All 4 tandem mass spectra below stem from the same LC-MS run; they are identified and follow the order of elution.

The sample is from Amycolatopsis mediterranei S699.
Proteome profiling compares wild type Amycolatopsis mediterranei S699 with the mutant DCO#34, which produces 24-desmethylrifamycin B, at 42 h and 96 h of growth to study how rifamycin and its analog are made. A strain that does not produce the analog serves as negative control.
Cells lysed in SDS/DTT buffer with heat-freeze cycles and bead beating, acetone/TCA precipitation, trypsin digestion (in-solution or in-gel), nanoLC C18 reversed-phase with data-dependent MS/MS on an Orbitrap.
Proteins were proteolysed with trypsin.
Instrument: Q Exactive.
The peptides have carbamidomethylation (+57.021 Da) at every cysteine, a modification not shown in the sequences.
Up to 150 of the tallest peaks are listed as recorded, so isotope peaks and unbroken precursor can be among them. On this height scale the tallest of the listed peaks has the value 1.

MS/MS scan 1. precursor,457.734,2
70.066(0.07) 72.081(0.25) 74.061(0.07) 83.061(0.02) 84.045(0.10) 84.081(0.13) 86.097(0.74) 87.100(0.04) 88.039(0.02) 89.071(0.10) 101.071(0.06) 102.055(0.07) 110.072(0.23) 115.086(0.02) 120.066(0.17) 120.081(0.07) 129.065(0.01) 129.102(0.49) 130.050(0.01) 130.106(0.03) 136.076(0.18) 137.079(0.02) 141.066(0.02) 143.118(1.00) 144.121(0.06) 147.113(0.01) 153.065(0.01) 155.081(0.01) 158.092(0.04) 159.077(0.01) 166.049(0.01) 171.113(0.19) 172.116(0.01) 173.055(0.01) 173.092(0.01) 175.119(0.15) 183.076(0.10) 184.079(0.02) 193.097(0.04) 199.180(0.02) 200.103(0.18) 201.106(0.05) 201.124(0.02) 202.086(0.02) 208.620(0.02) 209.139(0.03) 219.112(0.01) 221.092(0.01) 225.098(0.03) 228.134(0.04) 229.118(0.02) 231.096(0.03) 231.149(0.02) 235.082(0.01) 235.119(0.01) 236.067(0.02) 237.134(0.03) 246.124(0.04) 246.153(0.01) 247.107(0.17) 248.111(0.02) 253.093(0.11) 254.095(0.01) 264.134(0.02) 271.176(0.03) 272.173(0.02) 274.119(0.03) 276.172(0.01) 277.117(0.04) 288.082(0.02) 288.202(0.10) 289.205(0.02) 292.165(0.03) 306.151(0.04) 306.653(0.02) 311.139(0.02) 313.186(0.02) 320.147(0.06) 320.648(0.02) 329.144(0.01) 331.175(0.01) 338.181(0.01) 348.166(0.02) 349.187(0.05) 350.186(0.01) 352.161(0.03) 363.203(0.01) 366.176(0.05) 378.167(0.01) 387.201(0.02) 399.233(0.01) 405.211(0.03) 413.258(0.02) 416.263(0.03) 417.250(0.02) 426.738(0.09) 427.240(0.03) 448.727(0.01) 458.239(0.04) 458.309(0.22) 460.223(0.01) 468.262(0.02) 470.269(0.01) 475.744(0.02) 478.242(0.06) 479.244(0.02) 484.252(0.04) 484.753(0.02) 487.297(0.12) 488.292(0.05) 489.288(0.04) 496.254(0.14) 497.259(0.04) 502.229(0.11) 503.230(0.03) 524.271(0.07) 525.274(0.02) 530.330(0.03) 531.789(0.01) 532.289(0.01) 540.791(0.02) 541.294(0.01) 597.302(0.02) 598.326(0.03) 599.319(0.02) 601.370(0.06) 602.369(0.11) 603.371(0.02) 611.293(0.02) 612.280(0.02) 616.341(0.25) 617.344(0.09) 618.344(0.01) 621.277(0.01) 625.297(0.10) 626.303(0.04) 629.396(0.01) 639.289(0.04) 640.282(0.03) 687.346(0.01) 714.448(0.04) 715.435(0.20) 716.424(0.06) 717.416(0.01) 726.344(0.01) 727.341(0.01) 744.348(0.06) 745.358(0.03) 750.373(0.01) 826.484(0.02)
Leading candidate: GLGYKFET (confidence 85%)
Chemical formula: C43H63N9O13; Calculated mass: 913.4545 Da; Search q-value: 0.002; Measured neutral mass: 913.453 Da
Annotated peaks: 120.066 y1+, 524.271 y4+, 171.113 b2+, 228.134 b3+, 102.055 y1-H2O+, 231.096 y2-H2O+, 378.167 y3-H2O+, 726.344 y6-H2O+, 143.118 a2+, 448.727 precursor-H2O++, 349.187 internal GYK, 387.201 internal KFE-H2O, 405.211 internal KFE, 496.254 internal GYKF, 74.061 Imm-T, 84.045 Imm-E-H2O, 84.081 Imm-K-NH3, 86.097 Imm-L/I, 120.081 Imm-F, 136.076 Imm-Y, 87.100 Imm-L/I M+1, 137.079 Imm-Y M+1, 144.121 a2+ M+1, 172.116 b2+ M+1, 350.186 internal GYK M+1, 497.259 internal GYKF M+1, 525.274 y4+ M+1

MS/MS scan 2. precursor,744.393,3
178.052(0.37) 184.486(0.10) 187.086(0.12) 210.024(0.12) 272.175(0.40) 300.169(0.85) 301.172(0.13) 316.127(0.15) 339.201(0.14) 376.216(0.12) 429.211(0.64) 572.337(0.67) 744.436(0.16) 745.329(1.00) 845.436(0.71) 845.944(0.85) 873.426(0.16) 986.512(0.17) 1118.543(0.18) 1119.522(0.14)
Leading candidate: LWELPAGLIDHLGEDPVGTAK (confidence 90%)
Chemical formula: C102H159N25O31; Calculated mass: 2230.1634 Da; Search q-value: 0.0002; Measured neutral mass: 2230.157 Da
Annotated peaks: 376.216 y4+, 572.337 y6+, 873.426 y9+, 986.512 y10+, 845.436 y17++, 300.169 b2+, 429.211 b3+, 272.175 a2+, 316.127 internal WE, 339.201 internal LPAG, 301.172 b2+ M+1, 845.944 y17++ M+1

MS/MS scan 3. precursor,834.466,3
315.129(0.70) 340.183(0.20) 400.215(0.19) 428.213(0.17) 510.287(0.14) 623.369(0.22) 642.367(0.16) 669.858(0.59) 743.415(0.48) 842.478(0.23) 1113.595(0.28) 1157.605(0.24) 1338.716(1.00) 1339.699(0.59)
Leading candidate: AQDIIPIELGLPQGDVVTLWAPR (confidence 90%)
Chemical formula: C115H185N29O33; Calculated mass: 2500.3690 Da; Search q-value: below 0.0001; Measured neutral mass: 2500.376 Da
Annotated peaks: 642.367 y5+, 743.415 y6+, 842.478 y7+, 1113.595 y10+, 1338.716 y12+, 669.858 y12++, 315.129 b3+, 428.213 b4+, 400.215 a4+, 340.183 internal PIE, 510.287 internal PIELG, 623.369 internal PIELGL

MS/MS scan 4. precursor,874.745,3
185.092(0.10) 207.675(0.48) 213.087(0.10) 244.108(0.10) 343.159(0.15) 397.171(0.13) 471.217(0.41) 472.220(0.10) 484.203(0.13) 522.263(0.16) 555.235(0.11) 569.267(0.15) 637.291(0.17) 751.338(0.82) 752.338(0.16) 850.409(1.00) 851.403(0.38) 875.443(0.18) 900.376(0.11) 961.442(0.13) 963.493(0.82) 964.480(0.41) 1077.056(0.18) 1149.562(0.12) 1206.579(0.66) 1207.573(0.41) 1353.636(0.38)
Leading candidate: [+42.0106]-TSPSSAQPTQNQFGWLVNDFAER (confidence 90%)
Chemical formula: C115H168N32O39; Calculated mass: 2621.2146 Da; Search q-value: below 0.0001; Measured neutral mass: 2621.213 Da
Annotated peaks: 522.263 y4+, 637.291 y5+, 751.338 y6+, 850.409 y7+, 963.493 y8+, 1149.562 y9+, 1206.579 y10+, 1353.636 y11+, 961.442 y16++, 213.087 b2-H2O+, 397.171 b4-H2O+, 484.203 b5-H2O+, 555.235 b6-H2O+, 185.092 internal SP, 244.108 internal GW, 343.159 internal PSSA, 471.217 internal PSSAQ, 569.267 internal PTQNQ, 472.220 internal PSSAQ M+1, 752.338 y6+ M+1, 1207.573 y10+ M+1